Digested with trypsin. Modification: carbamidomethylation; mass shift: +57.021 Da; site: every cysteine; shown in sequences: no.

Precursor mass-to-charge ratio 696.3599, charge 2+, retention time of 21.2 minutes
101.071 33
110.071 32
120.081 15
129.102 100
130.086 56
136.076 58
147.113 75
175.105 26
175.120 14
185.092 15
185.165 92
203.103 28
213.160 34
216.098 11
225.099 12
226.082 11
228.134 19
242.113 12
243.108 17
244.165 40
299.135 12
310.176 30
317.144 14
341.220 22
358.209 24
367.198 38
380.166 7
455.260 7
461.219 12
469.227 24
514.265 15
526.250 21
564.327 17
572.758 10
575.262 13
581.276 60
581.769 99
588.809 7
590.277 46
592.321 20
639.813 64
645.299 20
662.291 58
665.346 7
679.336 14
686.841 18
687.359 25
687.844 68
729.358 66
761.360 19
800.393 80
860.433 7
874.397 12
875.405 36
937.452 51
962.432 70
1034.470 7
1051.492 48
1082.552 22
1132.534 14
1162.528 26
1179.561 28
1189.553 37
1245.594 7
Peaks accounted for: 147.113 y1 | 310.176 y2 | 367.198 y3 | 514.265 y4 | 729.358 y7 | 800.393 y8 | 937.452 y9 | 469.227 y9^2+ | 1051.492 y10 | 526.250 y10^2+ | 1179.561 y11 | 590.277 y11^2+ | 639.813 y12^2+ | 213.160 b2 | 341.220 b3 | 455.260 b4 | 592.321 b5 | 1082.552 b11 | 1245.594 b12 | 129.102 y1-H2O | 130.086 y1-NH3 | 1034.470 y10-NH3 | 1162.528 y11-NH3 | 581.276 y11-H2O^2+ | 581.769 y11-NH3^2+ | 860.433 b9-H2O | 185.165 a2 | 564.327 a5 | 687.359 parent-H2O^2+ | 687.844 parent-NH3^2+ | 216.098 int. GGT | 228.134 int. VQ | 243.108 int. QN | 380.166 int. QNH | 101.071 imm Q | 110.071 imm H | 120.081 imm F | 136.076 imm Y
What it could be: {"LVQNHAGGTFGYK": "50%", "IVQNHAGGTFGYK": "50%"}
I/L variants: identical fragment masses.